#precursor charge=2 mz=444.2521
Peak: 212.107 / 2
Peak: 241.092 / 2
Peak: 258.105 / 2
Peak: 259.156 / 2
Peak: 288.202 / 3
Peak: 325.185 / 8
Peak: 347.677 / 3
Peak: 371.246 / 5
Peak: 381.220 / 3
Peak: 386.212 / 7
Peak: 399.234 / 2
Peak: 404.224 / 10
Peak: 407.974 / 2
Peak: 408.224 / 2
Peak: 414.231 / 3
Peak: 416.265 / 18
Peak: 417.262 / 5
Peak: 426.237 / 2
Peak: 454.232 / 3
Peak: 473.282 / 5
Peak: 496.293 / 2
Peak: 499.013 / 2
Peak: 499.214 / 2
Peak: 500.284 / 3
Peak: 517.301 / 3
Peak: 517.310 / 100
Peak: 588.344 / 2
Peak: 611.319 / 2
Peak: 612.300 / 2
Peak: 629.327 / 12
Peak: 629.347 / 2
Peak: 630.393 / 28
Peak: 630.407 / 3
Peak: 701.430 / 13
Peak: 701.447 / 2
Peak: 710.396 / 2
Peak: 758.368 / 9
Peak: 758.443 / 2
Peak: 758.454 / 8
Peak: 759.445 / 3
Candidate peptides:
1) EGAITQRL | 98%
Chemical formula: C37H66N12O13
Monoisotopic mass: 886.4872 Da
Precursor mass error: +2.7 ppm
Share of listed intensity explained: 65%
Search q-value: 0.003
Protein: E3 ubiquitin-protein ligase TRIM56 (Trim56, Q80VI1)
Precursor neutral mass: 886.490 Da
Order taken from the database: R7-L8
Peak assignments: 288.202 = y2+ | 416.265 = y3+ | 517.310 = y4+ | 259.156 = y4++ | 630.393 = y5+ | 701.430 = y6+ | 758.454 = y7+ | 258.105 = b3+ | 399.234 = y3-NH3+ | 500.284 = y4-NH3+ | 454.232 = b5-H2O+ | 386.212 = int. TQR

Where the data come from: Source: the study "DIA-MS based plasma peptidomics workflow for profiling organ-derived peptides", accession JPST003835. The specimen is from Mus musculus. Which protease was used? None; the peptides were measured undigested. Instrument = timsTOF HT.